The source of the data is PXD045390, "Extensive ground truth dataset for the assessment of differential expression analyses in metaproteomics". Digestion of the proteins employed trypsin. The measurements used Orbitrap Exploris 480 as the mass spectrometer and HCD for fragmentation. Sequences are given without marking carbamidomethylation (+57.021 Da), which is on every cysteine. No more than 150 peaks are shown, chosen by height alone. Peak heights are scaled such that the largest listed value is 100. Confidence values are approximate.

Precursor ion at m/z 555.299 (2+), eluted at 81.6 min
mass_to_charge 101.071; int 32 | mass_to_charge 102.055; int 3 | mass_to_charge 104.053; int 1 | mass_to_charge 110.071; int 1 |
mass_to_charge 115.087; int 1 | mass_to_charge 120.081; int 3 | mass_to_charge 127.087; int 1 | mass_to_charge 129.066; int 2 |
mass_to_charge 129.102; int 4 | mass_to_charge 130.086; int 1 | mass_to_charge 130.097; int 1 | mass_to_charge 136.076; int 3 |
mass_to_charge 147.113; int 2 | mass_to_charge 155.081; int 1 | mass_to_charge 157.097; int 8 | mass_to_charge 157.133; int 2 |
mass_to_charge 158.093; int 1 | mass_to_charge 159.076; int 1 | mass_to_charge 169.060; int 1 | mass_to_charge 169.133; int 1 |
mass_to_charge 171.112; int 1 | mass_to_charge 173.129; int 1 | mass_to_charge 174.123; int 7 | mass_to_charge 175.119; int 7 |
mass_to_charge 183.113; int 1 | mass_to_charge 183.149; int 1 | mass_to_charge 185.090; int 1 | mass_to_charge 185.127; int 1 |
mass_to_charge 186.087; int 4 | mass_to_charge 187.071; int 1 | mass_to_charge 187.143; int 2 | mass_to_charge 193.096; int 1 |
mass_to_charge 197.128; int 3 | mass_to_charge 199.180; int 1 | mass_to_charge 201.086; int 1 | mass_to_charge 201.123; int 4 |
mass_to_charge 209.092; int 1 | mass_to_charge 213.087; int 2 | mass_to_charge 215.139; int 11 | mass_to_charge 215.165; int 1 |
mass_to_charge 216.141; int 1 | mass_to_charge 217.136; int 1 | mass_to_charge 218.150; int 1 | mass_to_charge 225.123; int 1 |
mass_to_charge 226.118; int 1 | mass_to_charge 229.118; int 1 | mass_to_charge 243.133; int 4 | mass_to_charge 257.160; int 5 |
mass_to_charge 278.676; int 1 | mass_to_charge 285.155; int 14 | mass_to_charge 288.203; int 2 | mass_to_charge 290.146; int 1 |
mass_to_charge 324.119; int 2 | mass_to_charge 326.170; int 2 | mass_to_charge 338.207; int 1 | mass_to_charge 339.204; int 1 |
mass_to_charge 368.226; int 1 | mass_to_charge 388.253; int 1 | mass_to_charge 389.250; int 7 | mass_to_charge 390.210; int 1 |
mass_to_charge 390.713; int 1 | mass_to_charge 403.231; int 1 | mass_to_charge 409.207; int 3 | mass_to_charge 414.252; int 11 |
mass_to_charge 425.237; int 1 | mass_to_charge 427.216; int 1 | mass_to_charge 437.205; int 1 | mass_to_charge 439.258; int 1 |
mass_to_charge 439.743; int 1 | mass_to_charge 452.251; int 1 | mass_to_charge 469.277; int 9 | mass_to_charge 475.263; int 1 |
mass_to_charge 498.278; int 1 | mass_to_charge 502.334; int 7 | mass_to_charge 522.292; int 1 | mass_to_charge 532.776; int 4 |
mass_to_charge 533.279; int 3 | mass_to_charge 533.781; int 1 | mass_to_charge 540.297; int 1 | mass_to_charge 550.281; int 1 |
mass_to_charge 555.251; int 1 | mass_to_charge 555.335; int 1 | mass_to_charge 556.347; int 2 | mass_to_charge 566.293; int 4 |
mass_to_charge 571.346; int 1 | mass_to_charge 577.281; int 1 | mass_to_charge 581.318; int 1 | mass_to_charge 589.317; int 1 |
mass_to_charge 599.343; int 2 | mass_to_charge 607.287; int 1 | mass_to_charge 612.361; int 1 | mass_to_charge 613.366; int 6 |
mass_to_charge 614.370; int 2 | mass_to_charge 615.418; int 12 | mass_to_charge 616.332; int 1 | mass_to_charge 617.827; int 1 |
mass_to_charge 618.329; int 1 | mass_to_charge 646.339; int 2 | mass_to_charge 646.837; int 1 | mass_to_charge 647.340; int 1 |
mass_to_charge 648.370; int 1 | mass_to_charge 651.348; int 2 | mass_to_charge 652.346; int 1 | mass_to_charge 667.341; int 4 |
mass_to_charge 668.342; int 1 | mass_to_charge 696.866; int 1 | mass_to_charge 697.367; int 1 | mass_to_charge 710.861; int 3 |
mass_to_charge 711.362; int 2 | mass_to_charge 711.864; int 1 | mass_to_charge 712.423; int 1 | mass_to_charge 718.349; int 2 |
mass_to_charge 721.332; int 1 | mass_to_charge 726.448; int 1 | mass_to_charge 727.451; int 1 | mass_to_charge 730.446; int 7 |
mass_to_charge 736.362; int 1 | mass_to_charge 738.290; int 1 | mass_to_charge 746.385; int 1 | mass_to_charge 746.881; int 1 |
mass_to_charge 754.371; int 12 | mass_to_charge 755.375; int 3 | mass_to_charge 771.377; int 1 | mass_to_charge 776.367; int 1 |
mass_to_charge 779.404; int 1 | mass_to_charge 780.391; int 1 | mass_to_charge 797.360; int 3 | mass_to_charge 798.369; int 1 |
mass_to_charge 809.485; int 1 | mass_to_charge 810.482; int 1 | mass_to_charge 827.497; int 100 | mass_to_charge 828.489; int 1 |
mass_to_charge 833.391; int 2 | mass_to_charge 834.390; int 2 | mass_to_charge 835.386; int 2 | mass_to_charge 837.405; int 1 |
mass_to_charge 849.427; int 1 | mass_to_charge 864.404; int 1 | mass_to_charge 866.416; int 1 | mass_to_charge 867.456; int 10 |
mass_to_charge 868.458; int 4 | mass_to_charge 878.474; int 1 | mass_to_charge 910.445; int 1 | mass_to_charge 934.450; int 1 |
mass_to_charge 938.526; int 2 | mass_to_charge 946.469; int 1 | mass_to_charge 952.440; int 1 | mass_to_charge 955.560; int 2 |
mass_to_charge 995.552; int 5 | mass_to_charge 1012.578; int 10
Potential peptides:
1) EILSTYLDR | secure, 99%
PTMs: none | Formula: C49H80N12O17 | Calculated mass: 1108.5764 Da | Intensity explained: 16% | Backbone bonds with an ion: 7 of 8 | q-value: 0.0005 | Observed mass: 1108.583 Da
Marked peaks:
* 175.12 = y1
* 290.15 = y2
* 403.23 = y3
* 566.29 = y4
* 667.34 = y5
* 754.37 = y6
* 867.46 = y7
* 243.13 = b2
* 158.09 = y1-NH3
* 736.36 = y6-H2O
* 225.12 = b2-H2O
* 338.21 = b3-H2O
* 425.24 = b4-H2O
* 102.06 = a1
* 215.14 = a2
* 136.08 = Y immonium
* 216.14 = a2 13C
* 668.34 = y5 13C
* 755.38 = y6 13C
* 868.46 = y7 13C
Probable second peptide in the scan: IRDLSGHVADIGGEAIGPAGLAK/4 at m/z 555.05, with y1 147.11, y2 218.15, y4 388.25, y6 556.35, y7 613.37, y8 726.45